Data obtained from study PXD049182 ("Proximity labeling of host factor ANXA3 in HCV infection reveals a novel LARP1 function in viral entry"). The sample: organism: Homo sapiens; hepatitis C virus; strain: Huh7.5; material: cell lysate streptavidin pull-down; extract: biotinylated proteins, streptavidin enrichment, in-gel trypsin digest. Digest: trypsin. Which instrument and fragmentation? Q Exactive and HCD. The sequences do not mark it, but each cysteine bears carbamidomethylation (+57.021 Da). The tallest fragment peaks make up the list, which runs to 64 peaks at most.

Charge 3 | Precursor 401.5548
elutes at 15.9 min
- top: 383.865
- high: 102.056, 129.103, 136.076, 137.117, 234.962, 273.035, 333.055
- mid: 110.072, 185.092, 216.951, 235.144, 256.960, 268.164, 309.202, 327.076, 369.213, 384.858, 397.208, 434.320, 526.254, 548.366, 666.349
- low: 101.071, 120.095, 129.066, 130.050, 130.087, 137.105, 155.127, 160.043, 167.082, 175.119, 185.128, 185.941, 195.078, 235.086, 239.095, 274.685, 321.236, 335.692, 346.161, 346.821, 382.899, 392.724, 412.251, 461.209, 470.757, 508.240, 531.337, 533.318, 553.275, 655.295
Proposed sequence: R[+10.0083]TEEENLR[+10.0083]K[+8.0142]
Est. probability: 90%
Formula: C29[13C]18H83N7[15N]10O18 | Cleavages seen: 7 of 8 | From protein: Cellular tumor antigen p53 (TP53, P04637) | Measured neutral mass: 1201.643 Da
Annotated peaks: 155.127 = y1, 321.236 = y2, 434.320 = y3, 548.366 = y4, 274.685 = y4 2+, 268.164 = b2, 397.208 = b3, 526.254 = b4, 655.295 = b5, 137.117 = y1-H2O, 531.337 = y4-NH3, 508.240 = b4-H2O, 369.213 = a3, 102.056 = E immonium